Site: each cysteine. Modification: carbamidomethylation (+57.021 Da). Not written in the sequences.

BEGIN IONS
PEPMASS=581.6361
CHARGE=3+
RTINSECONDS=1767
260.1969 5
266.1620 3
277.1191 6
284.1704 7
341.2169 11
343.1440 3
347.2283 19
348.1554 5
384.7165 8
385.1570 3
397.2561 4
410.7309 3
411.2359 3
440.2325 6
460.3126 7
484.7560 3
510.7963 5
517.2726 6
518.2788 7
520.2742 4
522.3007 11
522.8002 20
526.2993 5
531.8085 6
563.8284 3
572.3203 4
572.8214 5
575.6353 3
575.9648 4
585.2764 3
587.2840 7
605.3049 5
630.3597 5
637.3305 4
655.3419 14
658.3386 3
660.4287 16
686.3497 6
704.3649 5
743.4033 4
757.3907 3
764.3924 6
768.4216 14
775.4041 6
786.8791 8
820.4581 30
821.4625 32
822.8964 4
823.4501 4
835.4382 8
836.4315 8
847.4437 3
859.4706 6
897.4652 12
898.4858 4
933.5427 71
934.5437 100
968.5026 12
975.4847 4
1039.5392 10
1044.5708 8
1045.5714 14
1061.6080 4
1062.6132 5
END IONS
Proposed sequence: EKFEAVAAEIEELHK, 99%
Chemical formula: C78H123N19O26
Calculated mass: 1741.8887 Da
Intensity explained: 25%
Bond coverage: 9 of 14
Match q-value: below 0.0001
Protein: Protein translocase subunit SecA (secA, Q1D1H8)
Protein positions: 415-429
Precursor neutral mass: 1741.886 Da
Residues whose order the peaks leave open: E1-A5, H14-K15
Fragment assignments: 284.1704 y2+ | 397.2561 y3+ | 526.2993 y4+ | 655.3419 y5+ | 768.4216 y6+ | 384.7165 y6++ | 897.4652 y7+ | 968.5026 y8+ | 484.7560 y8++ | 1039.5392 y9+ | 520.2742 y9++ | 605.3049 b5+ | 704.3649 b6+ | 775.4041 b7+ | 975.4847 b9+ | 266.1620 y2-H2O+ | 637.3305 y5-H2O+ | 440.2325 y7-H2O++ | 587.2840 b5-H2O+ | 686.3497 b6-H2O+ | 757.3907 b7-H2O+ | 575.6353 precursor-H2O+++ | 575.9648 precursor-NH3+++ | 348.1554 FEA internal
Probable co-eluting peptide: VQLCSLLSIK/2 at m/z 580.84, with 260.1969 y2+ | 341.2169 b3+ | 347.2283 y3+ | 460.3126 y4+ | 660.4287 y6+ | 820.4581 y7+ | 933.5427 y8+ | 1061.6080 y9+

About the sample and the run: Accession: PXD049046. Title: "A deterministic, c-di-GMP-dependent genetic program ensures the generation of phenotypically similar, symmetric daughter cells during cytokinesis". Species: Myxococcus xanthus. Recorded for this sample: material: cells; treatment: biotin 100 µM and cephalexin 35 µg/ml; time: 4 h; medium: 1% CTT liquid medium; extract: streptavidin enrichment of biotinylated proteins, on-bead tryptic digest. Enzyme: trypsin. Measured on Orbitrap Exploris 480 (HCD).